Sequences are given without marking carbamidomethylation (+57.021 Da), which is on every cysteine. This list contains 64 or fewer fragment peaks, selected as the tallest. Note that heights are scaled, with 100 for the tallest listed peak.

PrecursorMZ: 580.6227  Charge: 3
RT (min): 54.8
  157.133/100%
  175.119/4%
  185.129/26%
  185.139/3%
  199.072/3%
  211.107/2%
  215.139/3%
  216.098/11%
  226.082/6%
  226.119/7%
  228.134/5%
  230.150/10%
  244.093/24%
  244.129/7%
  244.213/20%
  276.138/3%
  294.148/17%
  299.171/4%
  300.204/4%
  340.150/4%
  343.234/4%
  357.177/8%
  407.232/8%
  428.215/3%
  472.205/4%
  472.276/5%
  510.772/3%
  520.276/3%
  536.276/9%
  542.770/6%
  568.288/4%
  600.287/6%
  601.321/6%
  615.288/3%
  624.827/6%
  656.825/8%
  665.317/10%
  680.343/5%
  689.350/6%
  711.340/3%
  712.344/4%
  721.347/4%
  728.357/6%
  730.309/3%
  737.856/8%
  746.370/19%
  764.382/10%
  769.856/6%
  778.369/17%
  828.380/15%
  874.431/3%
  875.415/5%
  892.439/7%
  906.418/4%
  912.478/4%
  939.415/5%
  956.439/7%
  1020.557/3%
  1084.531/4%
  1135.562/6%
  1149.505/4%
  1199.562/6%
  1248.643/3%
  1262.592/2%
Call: ALNELDKQYEELM[Oxidation]K (confidence 99%)
PTMs: oxidation on M13
Formula: C75H122N18O27S
Monoisotopic mass: 1738.8448 Da
Mass error: +0.9 ppm
Backbone bonds with an ion: 11 of 13
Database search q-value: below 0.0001
Protein's organism: Entamoeba histolytica
Residues whose order the peaks leave open: A1-L2, M13-K14
Annotation: 157.133 a2; 185.129 b2; 216.098 int(NE-28); 226.082 int(NE-18); 228.134 int(LN); 230.150 y2-64; 244.093 int(NE); 244.129 int(DK); 276.138 y2-18; 294.148 y2; 299.171 b3; 343.234 y3-64; 357.177 int(LNE); 407.232 y3; 428.215 b4; 472.205 int(NELD); 472.276 y4-64; 510.772 y8-64^2+; 536.276 y4; 542.770 y8^2+; 568.288 y9-64^2+; 600.287 y9^2+; 601.321 y5-64; 624.827 y10-64^2+; 656.825 y10^2+; 665.317 y5; 689.350 y11-64^2+; 712.344 y11-18^2+; 721.347 y11^2+; 746.370 y12-64^2+; 764.382 y6-64; 769.856 y12-17^2+; 778.369 y12^2+; 828.380 y6; 892.439 y7-64; 912.478 b8; 939.415 y7-17; 956.439 y7; 1084.531 y8; 1135.562 y9-64; 1199.562 y9; 1248.643 y10-64

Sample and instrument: Organism(s): Entamoeba histolytica HM-1:IMSS. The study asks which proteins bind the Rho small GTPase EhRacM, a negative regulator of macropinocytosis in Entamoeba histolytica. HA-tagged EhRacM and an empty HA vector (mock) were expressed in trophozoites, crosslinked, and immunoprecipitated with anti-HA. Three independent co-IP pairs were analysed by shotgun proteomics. Recorded for this sample: strain: HM-1:IMSS; material: trophozoites; genotype: HA-EhRacM overexpression; treatment: DSP crosslinking; medium: BIS medium; extract: anti-HA co-immunoprecipitation eluate. Proteins were subjected to digestion with trypsin. The instrument in this experiment was Orbitrap Fusion Lumos.